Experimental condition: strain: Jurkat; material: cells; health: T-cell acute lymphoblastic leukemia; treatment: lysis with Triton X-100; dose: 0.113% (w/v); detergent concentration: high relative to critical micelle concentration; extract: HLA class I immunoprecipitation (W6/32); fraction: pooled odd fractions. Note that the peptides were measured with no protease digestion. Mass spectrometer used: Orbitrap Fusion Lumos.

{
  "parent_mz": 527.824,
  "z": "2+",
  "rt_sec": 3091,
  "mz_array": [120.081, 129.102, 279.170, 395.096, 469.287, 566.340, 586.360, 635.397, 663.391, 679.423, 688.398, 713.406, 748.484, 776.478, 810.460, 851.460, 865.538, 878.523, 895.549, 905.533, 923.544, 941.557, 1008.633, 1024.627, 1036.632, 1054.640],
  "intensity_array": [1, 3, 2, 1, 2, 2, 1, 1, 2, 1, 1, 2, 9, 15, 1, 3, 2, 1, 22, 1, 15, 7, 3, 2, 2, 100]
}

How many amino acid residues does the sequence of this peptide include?
The peptide is 9 residues long.

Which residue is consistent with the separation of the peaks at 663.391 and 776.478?
The spacing of 113.087 matches leucine or isoleucine (L/I), whose residue mass is 113.084.

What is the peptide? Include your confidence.
SPRKPPLFL
Confidence: 99%

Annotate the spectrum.
  279.17 y2+
  586.36 y5+
  469.29 b4+
  566.34 b5+
  663.39 b6+
  776.48 b7+
  923.54 b8+
  905.53 b8-H2O+
  635.40 a6+
  748.48 a7+
  895.55 a8+
  1054.64 parent+
  120.08 immonium F

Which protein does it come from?
Rhotekin-2 (RTKN2, Q8IZC4), residues 412 to 420.

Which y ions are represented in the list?
y2 and y5.